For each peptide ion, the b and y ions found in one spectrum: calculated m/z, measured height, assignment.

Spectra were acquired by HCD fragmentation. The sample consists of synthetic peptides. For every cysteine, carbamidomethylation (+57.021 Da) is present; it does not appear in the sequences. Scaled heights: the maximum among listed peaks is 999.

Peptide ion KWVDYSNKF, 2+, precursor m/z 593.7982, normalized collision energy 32
166.086 307 y_1
294.181 615 y_2
315.182 307 b_2
408.224 231 y_3
414.250 576 b_3
495.256 346 y_4
511.259 154 b_8++
529.277 461 b_4
658.320 538 y_5
692.340 384 b_5
773.346 615 y_6
779.372 346 b_6
872.415 999 y_7
893.415 423 b_7
1021.510 115 b_8
1058.494 807 y_8

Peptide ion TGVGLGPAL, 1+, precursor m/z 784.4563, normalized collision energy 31
203.139 110 y_2
300.192 999 y_3
315.166 280 b_4
357.213 979 y_4
428.250 130 b_5
470.297 150 y_5
485.272 140 b_6
527.319 230 y_6
626.387 100 y_7
653.362 140 b_8

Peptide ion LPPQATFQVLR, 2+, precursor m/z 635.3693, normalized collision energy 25
175.119 10 y_1
211.144 180 b_2
436.255 10 b_4
507.293 20 b_5
530.301 260 y_9++
578.827 999 y_10++
662.398 10 y_5
763.446 30 y_6
834.483 40 y_7
962.542 20 y_8
1059.595 420 y_9

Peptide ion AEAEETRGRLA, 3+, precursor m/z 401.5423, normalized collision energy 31
201.087 190 b_2
203.139 20 y_2
286.685 10 y_5++
337.209 180 y_6++
401.730 110 y_7++
416.262 70 y_4
466.251 320 y_8++
501.770 999 y_9++
557.286 130 b_10++
566.291 340 y_10++

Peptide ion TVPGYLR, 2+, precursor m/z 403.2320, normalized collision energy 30
175.119 80 y_1
201.123 130 b_2
288.203 20 y_2
303.174 879 y_5++
451.266 80 y_3
508.288 470 y_4
605.341 999 y_5

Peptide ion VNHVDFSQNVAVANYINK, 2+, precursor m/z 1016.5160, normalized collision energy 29
147.113 80 y_1
214.119 20 b_2
261.156 480 y_2
351.178 999 b_3
374.240 260 y_3
450.246 420 b_4
521.241 50 b_9++
537.303 210 y_4
565.273 310 b_5
570.775 80 b_10++
606.294 140 b_11++
651.346 270 y_5
655.828 100 b_12++
691.347 60 b_13++
712.341 230 b_6
722.383 609 y_6
748.368 50 b_14++
799.373 110 b_7
821.452 240 y_7
829.900 150 b_15++
886.442 20 b_16++
892.489 340 y_8
909.960 589 y_16++
927.432 140 b_8
966.982 140 y_17++
991.557 120 y_9
1041.475 190 b_9
1105.600 140 y_10
1140.543 320 b_10
1211.580 250 b_11
1233.659 80 y_11
1310.649 260 b_12
1320.691 240 y_12
1381.686 100 b_13
1467.759 160 y_13
1495.729 60 b_14
1582.786 350 y_14
1658.792 70 b_15
1681.854 140 y_15
1771.876 50 b_16

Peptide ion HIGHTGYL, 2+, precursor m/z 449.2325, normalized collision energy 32
132.102 220 y_1
223.119 240 b_4++
251.150 360 b_2
273.643 450 b_5++
295.165 310 y_2
302.154 999 b_6++
308.172 190 b_3
352.187 30 y_3
383.685 180 b_7++
445.231 350 b_4
453.234 20 y_4
546.278 40 b_5
590.293 40 y_5
603.300 460 b_6
647.315 140 y_6
760.399 110 y_7
766.363 110 b_7

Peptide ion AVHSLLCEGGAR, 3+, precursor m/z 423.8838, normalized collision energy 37
152.092 20 y_3++
171.113 320 b_2
175.119 300 y_1
246.156 60 y_2
303.178 170 y_3
308.172 360 b_3
360.199 999 y_4
391.205 20 b_7++
395.204 360 b_4
489.242 519 y_5
508.288 240 b_5
621.372 100 b_6
649.272 210 y_6

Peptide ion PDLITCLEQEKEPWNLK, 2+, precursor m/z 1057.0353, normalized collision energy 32
147.113 90 y_1
213.087 618 b_2
260.197 101 y_2
326.171 999 b_3
374.240 168 y_3
439.255 202 b_4
540.303 79 b_5
560.319 45 y_4
657.372 561 y_5
700.333 79 b_6
786.414 112 y_6
813.417 45 b_7
837.911 22 y_13++
894.453 22 y_14++
914.509 101 y_7
942.460 67 b_8
950.995 11 y_15++
1043.552 67 y_8
1070.519 22 b_9
1171.611 56 y_9
1199.561 34 b_10
1300.653 90 y_10
1327.656 45 b_11
1413.737 56 y_11
1456.699 45 b_12
1573.768 45 y_12
1674.816 56 y_13

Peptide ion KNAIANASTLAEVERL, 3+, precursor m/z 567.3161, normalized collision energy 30
132.102 280 y_1
288.203 110 y_2
306.677 40 b_6++
342.195 100 b_7++
358.701 20 y_6++
385.711 20 b_8++
415.243 30 y_7++
417.246 210 y_3
436.235 40 b_9++
498.303 90 b_5
516.314 380 y_4
528.296 40 b_11++
592.817 30 b_12++
612.346 140 b_6
645.357 639 y_5
683.383 170 b_7
716.394 999 y_6
770.416 90 b_8
784.923 70 b_15++
786.423 50 y_15++
829.478 240 y_7
871.463 260 b_9
930.525 150 y_8
1017.557 50 y_9
1055.584 20 b_11

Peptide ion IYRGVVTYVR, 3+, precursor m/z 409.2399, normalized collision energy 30
175.119 210 y_1
274.187 250 y_2
395.235 30 b_7++
437.251 519 y_3
475.283 140 y_8++
490.277 90 b_4
538.298 999 y_4
556.814 829 y_9++
589.346 589 b_5
637.367 160 y_5
688.414 180 b_6
789.462 30 b_7
793.457 30 y_7